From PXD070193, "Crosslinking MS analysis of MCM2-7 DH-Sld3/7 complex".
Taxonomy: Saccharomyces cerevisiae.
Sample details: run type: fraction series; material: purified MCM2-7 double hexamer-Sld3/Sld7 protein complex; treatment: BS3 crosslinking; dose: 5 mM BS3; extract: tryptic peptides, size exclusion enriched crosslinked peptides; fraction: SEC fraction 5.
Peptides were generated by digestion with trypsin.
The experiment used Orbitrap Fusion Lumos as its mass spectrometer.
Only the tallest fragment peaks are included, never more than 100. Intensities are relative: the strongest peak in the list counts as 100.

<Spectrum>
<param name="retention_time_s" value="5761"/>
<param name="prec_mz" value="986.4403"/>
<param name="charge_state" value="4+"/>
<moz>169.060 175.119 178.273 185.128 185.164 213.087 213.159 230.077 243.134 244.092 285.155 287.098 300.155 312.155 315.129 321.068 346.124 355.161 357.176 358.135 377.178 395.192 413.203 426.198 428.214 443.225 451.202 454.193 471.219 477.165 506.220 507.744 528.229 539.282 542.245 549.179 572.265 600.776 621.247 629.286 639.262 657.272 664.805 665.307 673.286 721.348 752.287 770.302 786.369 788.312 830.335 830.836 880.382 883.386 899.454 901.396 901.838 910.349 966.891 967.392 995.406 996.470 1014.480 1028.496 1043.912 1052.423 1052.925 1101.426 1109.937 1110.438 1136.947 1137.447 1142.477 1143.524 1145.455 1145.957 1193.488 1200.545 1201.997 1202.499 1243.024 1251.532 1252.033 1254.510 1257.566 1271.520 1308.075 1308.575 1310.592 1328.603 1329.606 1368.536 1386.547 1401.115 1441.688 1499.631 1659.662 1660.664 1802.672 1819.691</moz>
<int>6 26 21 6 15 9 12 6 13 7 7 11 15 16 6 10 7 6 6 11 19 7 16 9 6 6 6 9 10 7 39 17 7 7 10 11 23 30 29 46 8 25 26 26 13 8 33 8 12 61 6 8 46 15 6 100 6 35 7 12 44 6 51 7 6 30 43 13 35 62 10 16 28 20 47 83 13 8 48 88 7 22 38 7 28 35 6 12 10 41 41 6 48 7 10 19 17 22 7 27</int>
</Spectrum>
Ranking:
- PDVTDEMILEGGALVLADNGIC[+57.0215]C[+57.0215]IDEFDKMDESDR	favoured
- DPVTDEMILEGGALVLADNGIC[+57.0215]C[+57.0215]IDEFDKMDESDR	outside chance
The peaks leave doubt about the order of one residue pair.
Precursor neutral mass: 3941.732 Da
Assignments (top candidate): y1 at 175.119; y3 at 377.178; y4 at 506.220; y5 at 621.247; y6 at 752.287; y7 at 880.382; y8 at 995.406; y9 at 1142.477; y10 at 1271.520; y11 at 1386.547; y12 at 1499.631; y13 at 1659.662; y13^2 at 830.335; y14 at 1819.691; y14^2 at 910.349; y15^2 at 966.891; y17^2 at 1052.423; y18^2 at 1109.937; y19^2 at 1145.455; y20^2 at 1201.997; y21^2 at 1251.532; y22^2 at 1308.075; b2 at 213.087; b3 at 312.155; b4 at 413.203; b5 at 528.229; b6 at 657.272; b7 at 788.312; b8 at 901.396; b9 at 1014.480; b10 at 1143.524; b11 at 1200.545; b12 at 1257.566; b13 at 1328.603; b14 at 1441.688; y11-18 at 1368.536; y14-17 at 1802.672; y14-17^2 at 901.838; y17-17^2 at 1043.912; y18-17^2 at 1101.426; y19-17^2 at 1136.947; y20-17^2 at 1193.488; y21-17^2 at 1243.024; b4-18 at 395.192; b6-18 at 639.262; b7-18 at 770.302; b8-18 at 883.386; b9-18 at 996.470; b13-18 at 1310.592; internal AL at 185.128; internal LV-28 at 185.164; internal LV at 213.159; internal DN at 230.077; internal LE at 243.134; internal EGG at 244.092; internal NGI at 285.155; internal DNG at 287.098; internal LEG at 300.155; internal EGGA at 315.129; internal C[+57.0215]C[+57.0215] at 321.068; internal TDE at 346.124; internal LEGG at 357.176; internal ADNG at 358.135; internal TDEM at 477.165; internal C[+57.0215]C[+57.0215]ID at 549.179; y13^2 iso1 at 830.836; y15^2 iso1 at 967.392; y17^2 iso1 at 1052.925; y18^2 iso1 at 1110.438; y19-17^2 iso1 at 1137.447; y19^2 iso1 at 1145.957; y20^2 iso1 at 1202.499; y21^2 iso1 at 1252.033; y22^2 iso1 at 1308.575; b13 iso1 at 1329.606; y13 iso1 at 1660.664